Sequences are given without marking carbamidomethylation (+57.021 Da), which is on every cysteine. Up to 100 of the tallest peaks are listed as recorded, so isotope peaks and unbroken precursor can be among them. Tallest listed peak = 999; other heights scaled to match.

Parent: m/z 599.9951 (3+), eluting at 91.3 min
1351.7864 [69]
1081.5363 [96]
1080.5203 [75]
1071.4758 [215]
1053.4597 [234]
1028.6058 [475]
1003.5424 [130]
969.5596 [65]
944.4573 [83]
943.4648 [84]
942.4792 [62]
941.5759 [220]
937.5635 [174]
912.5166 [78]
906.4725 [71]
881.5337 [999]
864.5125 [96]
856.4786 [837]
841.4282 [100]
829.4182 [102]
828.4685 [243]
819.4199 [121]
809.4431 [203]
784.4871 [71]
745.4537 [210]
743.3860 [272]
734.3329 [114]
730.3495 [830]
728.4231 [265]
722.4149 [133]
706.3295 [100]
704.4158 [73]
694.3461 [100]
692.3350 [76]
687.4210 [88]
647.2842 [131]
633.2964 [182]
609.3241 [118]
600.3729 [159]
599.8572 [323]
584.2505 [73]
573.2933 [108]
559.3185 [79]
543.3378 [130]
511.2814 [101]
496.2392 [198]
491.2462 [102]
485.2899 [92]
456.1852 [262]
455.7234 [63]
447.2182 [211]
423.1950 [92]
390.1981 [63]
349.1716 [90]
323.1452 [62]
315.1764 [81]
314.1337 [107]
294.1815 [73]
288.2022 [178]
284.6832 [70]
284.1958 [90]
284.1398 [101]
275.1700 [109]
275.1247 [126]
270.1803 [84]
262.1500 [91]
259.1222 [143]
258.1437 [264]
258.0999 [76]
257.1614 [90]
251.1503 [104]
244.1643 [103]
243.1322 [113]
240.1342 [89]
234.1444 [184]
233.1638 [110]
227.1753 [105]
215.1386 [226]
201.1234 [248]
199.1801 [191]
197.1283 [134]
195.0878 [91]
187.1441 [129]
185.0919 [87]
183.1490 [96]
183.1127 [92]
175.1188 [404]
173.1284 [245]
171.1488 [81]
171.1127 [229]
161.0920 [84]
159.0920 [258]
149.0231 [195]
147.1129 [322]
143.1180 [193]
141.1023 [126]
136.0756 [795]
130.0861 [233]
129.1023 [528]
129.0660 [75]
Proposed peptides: {"IGLIHGHQIVPWGDQK": "near certain"}
Elemental formula: C83H128N24O21; Error: -2.8 ppm; Explained intensity: 30%; Bond coverage: 11 of 15; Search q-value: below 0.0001; Order not shown by the fragments: I1-G2, I4-H7
Peak identities:
m/z 129.10: y1-H2O
m/z 130.09: y1-NH3
m/z 143.12: a2
m/z 147.11: y1
m/z 159.09: W immonium
m/z 171.11: b2
m/z 257.16: y2-H2O
m/z 258.14: y2-NH3
m/z 275.17: y2
m/z 284.20: b3
m/z 323.15: int(GHQ)
m/z 390.20: y3
m/z 447.22: y4
m/z 456.19: int(PWGD)
m/z 485.29: b9²⁺
m/z 633.30: y5
m/z 728.42: b7
m/z 730.35: y6
m/z 829.42: y7
m/z 856.48: b8
m/z 969.56: b9

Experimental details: The analysed material came from Schistosoma mansoni. Conditions of this sample: material: male posterior third (back end); time: adult, 45 days after mouse infection; sex: male. Proteins were cut into peptides with trypsin.